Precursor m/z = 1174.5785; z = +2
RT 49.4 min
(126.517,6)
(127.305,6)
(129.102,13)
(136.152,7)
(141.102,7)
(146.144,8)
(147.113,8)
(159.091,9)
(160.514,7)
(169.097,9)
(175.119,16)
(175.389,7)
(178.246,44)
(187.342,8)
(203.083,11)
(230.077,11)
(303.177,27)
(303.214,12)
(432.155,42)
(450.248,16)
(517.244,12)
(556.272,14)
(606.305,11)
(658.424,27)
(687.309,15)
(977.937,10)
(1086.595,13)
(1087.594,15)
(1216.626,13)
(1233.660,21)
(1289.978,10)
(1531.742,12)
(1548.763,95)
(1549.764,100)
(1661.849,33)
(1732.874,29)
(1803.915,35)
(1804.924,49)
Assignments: {"175.12": "y1", "303.21": "y2", "658.42": "y5", "1086.60": "y9", "1233.66": "y10", "1548.76": "y13", "1661.85": "y14", "1732.87": "y15", "1803.92": "y16", "203.08": "b2", "432.16": "b4", "687.31": "b7", "1216.63": "y10-NH3", "1531.74": "y13-NH3", "230.08": "internal-ND", "1087.59": "y9 isotope", "1549.76": "y13 isotope", "1804.92": "y16 isotope"}
Possible sequences:
1. AMNDIAAIGEEFAQNDIELKR - confident
Monoisotopic mass: 2347.1478 Da
Precursor error: -2.3 ppm
Cleavages seen: 11 of 20
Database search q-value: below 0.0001
Neutral mass: 2347.142 Da
Stretches of unproven order: A1-M2, N3-D4, G9-E11, A13-D16, I17-L19

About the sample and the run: The specimen is from Prevotella intermedia ATCC 25611 = DSM 20706. Experimental condition: strain: ATCC 25611. The protease used was trypsin. Source instrument: Orbitrap Fusion Lumos.